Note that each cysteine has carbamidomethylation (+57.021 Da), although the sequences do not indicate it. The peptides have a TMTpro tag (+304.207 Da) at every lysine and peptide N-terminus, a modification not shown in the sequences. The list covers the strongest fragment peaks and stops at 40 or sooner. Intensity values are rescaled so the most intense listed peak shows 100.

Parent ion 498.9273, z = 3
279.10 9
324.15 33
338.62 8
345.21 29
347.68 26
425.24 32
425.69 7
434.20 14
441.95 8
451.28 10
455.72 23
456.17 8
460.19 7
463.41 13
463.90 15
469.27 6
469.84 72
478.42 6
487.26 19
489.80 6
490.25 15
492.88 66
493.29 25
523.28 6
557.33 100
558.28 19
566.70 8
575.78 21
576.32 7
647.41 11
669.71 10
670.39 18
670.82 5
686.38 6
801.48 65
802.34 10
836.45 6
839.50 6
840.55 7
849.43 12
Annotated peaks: 345.21 y3, 460.19 y4, 557.33 y5, 279.10 y5++, 347.68 y6++, 686.38 b3, 801.48 b4, 469.84 b5++, 575.78 b7++, 492.88 p-H2O+++, 558.28 y5 13C, 802.34 b4 13C
Candidate: YFADHPDIGR (prob. 0.99)
Chemical formula: C62[13C]7H100N16[15N]2O19; Monoisotopic mass: 1493.7588 Da; Share of listed intensity explained: 56%; Bond coverage: 5 of 9; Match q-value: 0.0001; Protein: Ferritin-like domain-containing protein (KY5_1501c, A0A291Q489)

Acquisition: The analysed material came from Streptomyces formicae. Sample conditions: material: whole-cell biomass; medium: SFM agar; time: 5 days growth. The digesting enzyme was trypsin. The instrument was Orbitrap Eclipse, and the fragmentation method was CID. Fragment tolerance: 0.5 m/z.